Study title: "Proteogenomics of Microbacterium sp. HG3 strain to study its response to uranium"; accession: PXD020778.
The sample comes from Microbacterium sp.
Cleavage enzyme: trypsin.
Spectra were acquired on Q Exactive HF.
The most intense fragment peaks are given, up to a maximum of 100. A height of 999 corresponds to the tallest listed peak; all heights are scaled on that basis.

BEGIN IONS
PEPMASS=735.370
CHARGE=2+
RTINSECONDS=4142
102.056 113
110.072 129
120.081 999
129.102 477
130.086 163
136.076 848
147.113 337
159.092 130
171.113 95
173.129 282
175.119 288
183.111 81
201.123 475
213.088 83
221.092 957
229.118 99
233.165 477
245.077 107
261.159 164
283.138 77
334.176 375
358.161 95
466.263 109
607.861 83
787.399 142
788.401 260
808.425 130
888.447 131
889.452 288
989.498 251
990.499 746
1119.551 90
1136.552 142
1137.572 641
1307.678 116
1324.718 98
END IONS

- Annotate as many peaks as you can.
  y1+ +K at 147.113, y4+ +GYV at 466.263, y7+ +GTY at 787.399, y8+ +T at 888.447, y9+ +T at 989.498, y10+ +F at 1136.552, b2+ +YG at 221.092, b3+ +L at 334.176, y1-H2O+ at 129.102, y1-NH3+ at 130.086, int. GL at 171.113, int. LF-CO at 233.165, int. LF at 261.159, immonium F at 120.081, immonium Y at 136.076

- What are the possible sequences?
  YGLFTTGTYGYVK, confident, 99%

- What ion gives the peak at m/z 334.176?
  m/z: 334.176 | Ion: b3+ | Description: the first 3 residues (YGL), charge 1+